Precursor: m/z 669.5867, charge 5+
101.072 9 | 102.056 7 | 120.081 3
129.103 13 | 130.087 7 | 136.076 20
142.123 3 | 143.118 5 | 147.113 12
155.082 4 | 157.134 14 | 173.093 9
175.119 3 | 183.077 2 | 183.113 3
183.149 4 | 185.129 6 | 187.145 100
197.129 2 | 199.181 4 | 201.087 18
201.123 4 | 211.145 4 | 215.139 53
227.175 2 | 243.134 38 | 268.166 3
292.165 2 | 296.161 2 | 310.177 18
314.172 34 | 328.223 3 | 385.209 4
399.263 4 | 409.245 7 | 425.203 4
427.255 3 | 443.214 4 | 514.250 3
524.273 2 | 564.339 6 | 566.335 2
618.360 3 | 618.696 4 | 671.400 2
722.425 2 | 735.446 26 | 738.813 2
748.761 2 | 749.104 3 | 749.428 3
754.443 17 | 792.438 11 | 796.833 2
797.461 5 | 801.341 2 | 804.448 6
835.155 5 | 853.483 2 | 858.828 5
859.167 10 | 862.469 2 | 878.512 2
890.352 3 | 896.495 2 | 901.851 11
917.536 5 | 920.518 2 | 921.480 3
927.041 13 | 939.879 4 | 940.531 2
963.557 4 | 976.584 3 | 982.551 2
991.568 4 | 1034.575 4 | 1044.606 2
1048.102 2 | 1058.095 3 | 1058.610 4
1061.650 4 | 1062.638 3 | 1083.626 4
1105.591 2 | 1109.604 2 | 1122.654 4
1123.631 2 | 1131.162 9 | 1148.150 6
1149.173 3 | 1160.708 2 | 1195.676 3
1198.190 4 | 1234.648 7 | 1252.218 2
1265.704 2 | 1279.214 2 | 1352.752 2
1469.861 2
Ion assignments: no assignments
Suggested sequence: unknown
Observed mass: 3342.897 Da

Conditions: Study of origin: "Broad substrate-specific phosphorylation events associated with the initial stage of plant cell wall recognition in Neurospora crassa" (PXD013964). This one is from Neurospora crassa. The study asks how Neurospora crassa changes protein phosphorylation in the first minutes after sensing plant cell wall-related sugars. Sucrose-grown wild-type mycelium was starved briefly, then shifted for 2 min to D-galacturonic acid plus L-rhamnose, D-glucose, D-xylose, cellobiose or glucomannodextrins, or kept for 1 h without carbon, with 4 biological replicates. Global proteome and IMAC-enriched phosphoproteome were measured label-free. Sample conditions: strain: FGSC 2489; genotype: wild type; medium: Vogel's salts, pre-grown on 2% sucrose; treatment: D-galacturonic acid + L-rhamnose; dose: 1 mM each; time: 2 minute. Proteolytic enzyme: trypsin. MS instrument: Q Exactive.